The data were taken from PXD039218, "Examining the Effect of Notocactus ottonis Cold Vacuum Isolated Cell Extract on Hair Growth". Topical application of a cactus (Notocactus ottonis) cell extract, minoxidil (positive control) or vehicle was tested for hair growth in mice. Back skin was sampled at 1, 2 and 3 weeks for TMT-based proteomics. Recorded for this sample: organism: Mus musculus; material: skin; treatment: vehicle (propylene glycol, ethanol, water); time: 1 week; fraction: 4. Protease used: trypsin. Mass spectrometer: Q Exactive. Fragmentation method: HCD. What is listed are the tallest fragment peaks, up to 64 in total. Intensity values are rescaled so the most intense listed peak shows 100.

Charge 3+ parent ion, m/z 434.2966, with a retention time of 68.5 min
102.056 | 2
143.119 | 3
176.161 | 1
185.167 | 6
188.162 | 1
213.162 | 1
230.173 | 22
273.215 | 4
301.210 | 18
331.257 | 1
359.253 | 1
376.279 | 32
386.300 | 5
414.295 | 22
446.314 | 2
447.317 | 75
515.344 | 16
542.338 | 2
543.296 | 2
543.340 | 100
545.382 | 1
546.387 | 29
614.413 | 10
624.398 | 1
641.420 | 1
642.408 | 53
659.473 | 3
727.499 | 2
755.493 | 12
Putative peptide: (tmt)-ALEVLVAK(tmt) - 0.99
PTMs: a TMT 6/10/11-plex tag on the N-terminus and a TMT 6/10/11-plex tag on K8; Chemical formula: C55[13C]8H111N11[15N]2O15; Calculated monoisotopic mass: 1299.8532 Da; Intensity explained: 97%; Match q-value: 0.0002; Protein match: Aldo-keto reductase family 1 member A1 (Akr1a1, Q9JII6); Position in protein: 146-153; Precursor neutral mass: 1299.868 Da; Residues the ladder does not order: none
Matched peaks:
102.06 → Imm-E
185.17 → int. VL-CO
213.16 → int. VL
230.17 → intact tag
273.22 → a(1)
301.21 → b(1)
359.25 → y(1)-NH3
376.28 → y(1)
386.30 → a(2)
414.30 → b(2)
447.32 → y(2)
515.34 → a(3)
543.34 → b(3)
546.39 → y(3)
614.41 → a(4)
624.40 → b(4)-H2O
642.41 → b(4)
659.47 → y(4)
727.50 → a(5)
755.49 → b(5)